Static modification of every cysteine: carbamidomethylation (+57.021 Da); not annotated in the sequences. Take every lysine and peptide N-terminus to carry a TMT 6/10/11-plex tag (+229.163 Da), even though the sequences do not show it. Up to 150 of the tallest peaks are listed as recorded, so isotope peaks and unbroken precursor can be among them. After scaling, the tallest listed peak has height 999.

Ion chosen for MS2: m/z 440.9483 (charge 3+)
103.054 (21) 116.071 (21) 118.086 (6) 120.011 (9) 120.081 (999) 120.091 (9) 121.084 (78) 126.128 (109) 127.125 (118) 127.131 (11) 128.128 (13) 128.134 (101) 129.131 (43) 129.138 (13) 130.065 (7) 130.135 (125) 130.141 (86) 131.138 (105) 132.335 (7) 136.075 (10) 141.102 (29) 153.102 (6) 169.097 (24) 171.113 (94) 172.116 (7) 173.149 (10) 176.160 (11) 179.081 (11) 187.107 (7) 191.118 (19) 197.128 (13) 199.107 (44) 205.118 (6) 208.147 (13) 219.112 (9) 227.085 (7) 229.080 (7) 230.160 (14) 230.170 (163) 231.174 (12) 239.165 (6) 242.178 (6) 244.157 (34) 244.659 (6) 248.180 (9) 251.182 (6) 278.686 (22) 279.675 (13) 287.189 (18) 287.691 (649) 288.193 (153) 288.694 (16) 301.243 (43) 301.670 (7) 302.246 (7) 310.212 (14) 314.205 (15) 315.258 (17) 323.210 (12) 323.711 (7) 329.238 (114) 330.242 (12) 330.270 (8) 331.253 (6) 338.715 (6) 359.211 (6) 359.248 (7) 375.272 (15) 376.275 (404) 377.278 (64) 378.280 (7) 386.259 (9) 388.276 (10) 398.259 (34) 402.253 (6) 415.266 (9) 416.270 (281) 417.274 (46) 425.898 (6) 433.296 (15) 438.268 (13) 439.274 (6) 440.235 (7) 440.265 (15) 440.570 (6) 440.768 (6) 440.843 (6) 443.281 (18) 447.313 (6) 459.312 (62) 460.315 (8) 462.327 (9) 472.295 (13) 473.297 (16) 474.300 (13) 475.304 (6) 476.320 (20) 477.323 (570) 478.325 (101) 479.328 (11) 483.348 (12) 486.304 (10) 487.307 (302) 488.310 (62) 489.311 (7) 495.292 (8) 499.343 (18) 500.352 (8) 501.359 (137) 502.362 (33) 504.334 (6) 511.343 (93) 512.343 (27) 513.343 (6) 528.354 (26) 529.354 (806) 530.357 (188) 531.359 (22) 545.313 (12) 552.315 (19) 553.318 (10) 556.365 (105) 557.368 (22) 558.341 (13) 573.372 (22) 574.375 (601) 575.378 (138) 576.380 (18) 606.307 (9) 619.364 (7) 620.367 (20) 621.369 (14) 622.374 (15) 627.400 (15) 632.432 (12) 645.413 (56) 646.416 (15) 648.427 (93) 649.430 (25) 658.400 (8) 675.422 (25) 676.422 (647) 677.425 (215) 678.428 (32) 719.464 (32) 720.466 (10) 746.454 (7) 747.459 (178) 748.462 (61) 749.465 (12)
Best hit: VSIFAPTK
Confidence: 99%
Chemical formula: C57[13C]8H107N11[15N]2O15 | Calculated monoisotopic mass: 1319.8219 Da | Matched intensity: 88% | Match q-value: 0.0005 | Protein match: Polyribonucleotide nucleotidyltransferase (pnp, A0ABX6NLN8) | Residues: 601-608 | Species: Oceanidesulfovibrio marinus | Observed mass: 1319.823 Da | Residues the ladder does not order: none
Fragment annotation: 120.08 is imm F, 121.08 is imm F isotope, 126.13 is reporter, 127.13 is reporter, 127.13 is reporter, 128.13 is reporter, 128.13 is reporter, 129.13 is reporter, 129.14 is reporter, 130.14 is reporter, 130.14 is reporter, 131.14 is reporter, 141.10 is int AP-CO, 169.10 is int AP, 171.11 is int PT-CO, 172.12 is int PT-CO isotope, 191.12 is int FA-CO, 199.11 is int PT, 219.11 is int FA, 230.16 is y2-H2O^2, 230.17 is tag ion, 231.17 is tag ion isotope, 239.17 is y2^2, 278.69 is y3-H2O^2, 287.69 is y3^2, 288.19 is y3^2 isotope, 288.69 is y3^2 2nd isotope, 301.24 is a1, 302.25 is a1 isotope, 314.21 is y4-H2O^2, 323.21 is y4^2, 323.71 is y4^2 isotope, 329.24 is b1, 330.24 is b1 isotope, 359.25 is y1-NH3, 376.28 is y1, 377.28 is y1 isotope, 378.28 is y1 2nd isotope, 388.28 is a2, 398.26 is b2-H2O, 416.27 is b2, 417.27 is b2 isotope, 459.31 is y2-H2O, 460.32 is y2-H2O isotope, 477.32 is y2, 478.33 is y2 isotope, 479.33 is y2 2nd isotope, 501.36 is a3, 502.36 is a3 isotope, 511.34 is b3-H2O, 512.34 is b3-H2O isotope, 513.34 is b3-H2O 2nd isotope, 529.35 is b3, 530.36 is b3 isotope, 531.36 is b3 2nd isotope, 556.37 is y3-H2O, 557.37 is y3-H2O isotope, 574.38 is y3, 575.38 is y3 isotope, 576.38 is y3 2nd isotope, 627.40 is y4-H2O, 645.41 is y4, 646.42 is y4 isotope, 648.43 is a4, 649.43 is a4 isotope, 676.42 is b4, 677.43 is b4 isotope, 678.43 is b4 2nd isotope, 719.46 is a5, 720.47 is a5 isotope, 747.46 is b5, 748.46 is b5 isotope, 749.47 is b5 2nd isotope

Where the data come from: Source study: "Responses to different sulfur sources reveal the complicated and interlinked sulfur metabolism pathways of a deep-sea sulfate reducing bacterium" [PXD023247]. organism=Oceanidesulfovibrio marinus. Recorded for this sample: run type: fraction series; strain: CS1; material: cells. The protease used was trypsin. Instrument = Q Exactive Plus; fragmentation = HCD.